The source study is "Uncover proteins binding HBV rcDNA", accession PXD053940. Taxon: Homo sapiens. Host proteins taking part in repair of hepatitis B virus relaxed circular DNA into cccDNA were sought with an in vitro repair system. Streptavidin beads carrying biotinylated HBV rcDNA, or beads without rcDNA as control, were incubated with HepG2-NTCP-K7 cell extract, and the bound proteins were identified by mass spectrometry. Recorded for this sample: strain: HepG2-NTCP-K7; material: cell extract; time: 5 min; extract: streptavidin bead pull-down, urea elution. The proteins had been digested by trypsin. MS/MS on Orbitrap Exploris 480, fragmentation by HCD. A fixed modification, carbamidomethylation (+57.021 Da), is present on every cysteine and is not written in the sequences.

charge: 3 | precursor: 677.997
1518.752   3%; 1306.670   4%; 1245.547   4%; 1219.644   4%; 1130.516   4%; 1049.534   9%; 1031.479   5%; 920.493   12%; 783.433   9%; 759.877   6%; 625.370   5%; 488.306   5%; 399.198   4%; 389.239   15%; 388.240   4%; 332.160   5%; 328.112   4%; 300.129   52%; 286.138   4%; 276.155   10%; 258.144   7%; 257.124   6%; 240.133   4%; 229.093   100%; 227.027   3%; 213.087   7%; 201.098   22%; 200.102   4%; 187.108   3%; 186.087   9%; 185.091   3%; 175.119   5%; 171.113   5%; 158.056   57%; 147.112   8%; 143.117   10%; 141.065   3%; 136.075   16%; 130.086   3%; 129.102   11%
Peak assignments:
mz,ion
147.112,y1
276.155,y2
389.239,y3
488.306,y4
625.370,y5
783.433,y7
920.493,y8
1049.534,y9
1219.644,y11
1306.670,y12
1518.752,y14
759.877,y14²⁺
158.056,b2
229.093,b3
300.129,b4
399.198,b5
129.102,y1-H2O
130.086,y1-NH3
258.144,y2-H2O
201.098,a3
143.117,AV-CO internal
171.113,AV internal
185.091,DP-CO internal
200.102,GAA internal
213.087,DP internal
286.138,AVD internal
328.112,DPD internal
Best match: (+43.01)-GGAAVDPDSGLEHSAHVLEK 90%
Modifications: carbamylation on the N-terminus; Theoretical neutral mass: 2030.9657 Da; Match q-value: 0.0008; Organism: Homo sapiens